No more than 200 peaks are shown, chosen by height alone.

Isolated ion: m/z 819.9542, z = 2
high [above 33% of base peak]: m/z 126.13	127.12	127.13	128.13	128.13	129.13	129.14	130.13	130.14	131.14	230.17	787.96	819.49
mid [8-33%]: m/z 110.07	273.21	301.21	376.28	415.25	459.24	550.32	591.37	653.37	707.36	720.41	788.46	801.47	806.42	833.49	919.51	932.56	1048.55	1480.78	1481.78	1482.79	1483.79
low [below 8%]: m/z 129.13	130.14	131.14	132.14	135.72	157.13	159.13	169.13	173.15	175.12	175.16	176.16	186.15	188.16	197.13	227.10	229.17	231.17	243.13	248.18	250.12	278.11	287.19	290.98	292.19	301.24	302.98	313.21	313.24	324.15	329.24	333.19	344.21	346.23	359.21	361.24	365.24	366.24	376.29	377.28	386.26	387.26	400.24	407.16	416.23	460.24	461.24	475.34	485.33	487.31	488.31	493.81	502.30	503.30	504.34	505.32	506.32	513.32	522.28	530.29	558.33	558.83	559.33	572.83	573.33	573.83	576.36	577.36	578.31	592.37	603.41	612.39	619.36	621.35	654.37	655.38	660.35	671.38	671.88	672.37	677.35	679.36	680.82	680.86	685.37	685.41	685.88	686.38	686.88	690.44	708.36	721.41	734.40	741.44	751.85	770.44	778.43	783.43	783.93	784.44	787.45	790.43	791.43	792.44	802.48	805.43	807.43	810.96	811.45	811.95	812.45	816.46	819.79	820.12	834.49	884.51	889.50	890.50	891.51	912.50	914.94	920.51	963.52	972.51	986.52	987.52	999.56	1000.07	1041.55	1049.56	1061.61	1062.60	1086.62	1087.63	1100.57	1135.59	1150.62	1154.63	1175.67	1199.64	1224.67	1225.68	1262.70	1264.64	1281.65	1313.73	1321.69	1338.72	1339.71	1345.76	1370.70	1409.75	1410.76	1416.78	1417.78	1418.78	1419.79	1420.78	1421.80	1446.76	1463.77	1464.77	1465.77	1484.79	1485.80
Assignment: [TMT6plex]-ANYEVLESQK[TMT6plex]
Estimated confidence: 99%
Modified residues: a TMT 6/10/11-plex tag on the N-terminus and a TMT 6/10/11-plex tag on K10
Monoisotopic mass: 1637.9030 Da
Mass error: -5.6 ppm
Matched intensity: 65%
Backbone bonds with an ion: 9 of 9
Precursor neutral mass: 1637.894 Da
Order not fixed by the main ion series: none
Interpreted peaks: y1+ +K[TMT6plex] = 376.28 | y2+ +Q = 504.34 | y3+ +S = 591.37 | y4+ +E = 720.41 | y5+ +L = 833.49 | y6+ +V = 932.56 | y7+ +E = 1061.61 | y8+ +Y = 1224.67 | y9+ +N = 1338.72 | b1+ +[TMT6plex]-A = 301.21 | b2+ +N = 415.25 | b3+ +Y = 578.31 | b4+ +E = 707.36 | b5+ +V = 806.42 | b6+ +L = 919.51 | b7+ +E = 1048.55 | b8+ +S = 1135.59 | y2-NH3+ = 487.31 | y5-NH3+ = 816.46 | y9-NH3+ = 1321.69 | a1+ = 273.21 | a2+ = 387.26 | a3+ = 550.32 | a4+ = 679.36 | a5+ = 778.43 | a6+ = 891.51 | parent-H2O++ = 810.96 | parent-NH3++ = 811.45 | internal-NYE = 407.16 | cleaved tag = 230.17 | reporter = 126.13 | reporter = 127.12 | reporter = 127.13 | reporter = 128.13 | reporter = 128.13 | reporter = 129.13 | reporter = 129.13 | reporter = 129.14 | reporter = 130.13 | reporter = 130.14 | reporter = 130.14 | reporter = 131.14 | reporter = 131.14 | reporter isotope = 132.14 | cleaved tag isotope = 231.17 | y1+ isotope = 377.28 | y3+ isotope = 592.37 | b4+ isotope = 708.36 | y4+ isotope = 721.41 | b5+ isotope = 807.43 | parent-NH3++ isotope = 811.95 | parent-NH3++ 2nd isotope = 812.45 | b6+ isotope = 920.51 | b7+ isotope = 1049.56 | y8+ isotope = 1225.68

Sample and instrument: Sample from Equus caballus. Sample conditions: strain: Warmblood; material: gluteus medius muscle; mixed groups: myofibrillar myopathy and control horses in one TMT10 set; extract: RIPA buffer protein extract, tryptic peptides. Protease used: trypsin. Note that the instrument was Q Exactive HF.